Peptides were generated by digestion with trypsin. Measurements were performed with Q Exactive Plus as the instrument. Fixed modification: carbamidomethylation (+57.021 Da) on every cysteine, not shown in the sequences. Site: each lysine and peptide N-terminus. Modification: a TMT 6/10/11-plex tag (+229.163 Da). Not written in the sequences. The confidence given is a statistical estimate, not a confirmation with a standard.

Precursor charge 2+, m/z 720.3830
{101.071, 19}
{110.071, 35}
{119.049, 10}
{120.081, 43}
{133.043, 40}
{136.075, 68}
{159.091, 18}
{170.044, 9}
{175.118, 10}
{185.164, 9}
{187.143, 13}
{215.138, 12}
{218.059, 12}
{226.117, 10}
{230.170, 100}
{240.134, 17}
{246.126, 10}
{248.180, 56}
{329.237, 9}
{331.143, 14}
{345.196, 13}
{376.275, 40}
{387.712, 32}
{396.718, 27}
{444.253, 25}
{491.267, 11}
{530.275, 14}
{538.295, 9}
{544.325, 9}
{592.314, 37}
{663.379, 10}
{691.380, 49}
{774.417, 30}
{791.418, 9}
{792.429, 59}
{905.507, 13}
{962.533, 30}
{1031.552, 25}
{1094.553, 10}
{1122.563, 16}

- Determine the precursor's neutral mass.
  1438.751 Da [(m/z − 1.00728) × 2].

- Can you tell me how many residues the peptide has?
  It contains 12 residues.

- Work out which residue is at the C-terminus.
  Serine [S].

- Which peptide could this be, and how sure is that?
  SSSTVTLGCLVS
Estimated confidence: high
Alternative assignments: -

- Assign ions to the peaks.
  230.17 tag ion
792.43 b6
691.38 b5
133.04 Imm-C(cam)
592.31 b4
774.42 b6-H2O
962.53 b8
1122.56 b9
331.14 internal-LGC
905.51 b7
491.27 b3